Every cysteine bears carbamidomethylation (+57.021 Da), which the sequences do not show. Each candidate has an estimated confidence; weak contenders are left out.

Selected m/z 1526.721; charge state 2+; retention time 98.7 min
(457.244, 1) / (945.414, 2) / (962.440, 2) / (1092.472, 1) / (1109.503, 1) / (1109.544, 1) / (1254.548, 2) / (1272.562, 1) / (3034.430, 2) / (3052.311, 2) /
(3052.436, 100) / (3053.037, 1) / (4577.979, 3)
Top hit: QSAMSIMNVFYPAGASGLNDLIADEYFK
Est. probability: 0.60
Alternative assignments: nothing close
What each peak is: {"y3": 457.24, "b9-NH3": 945.41, "b9": 962.44, "b10-NH3": 1092.47, "b10": 1109.50, "b11-H2O": 1254.55, "b11": 1272.56, "p": 3052.44}

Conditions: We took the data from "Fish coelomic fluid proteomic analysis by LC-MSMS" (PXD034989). Enzyme: trypsin. MS used: timsTOF Pro.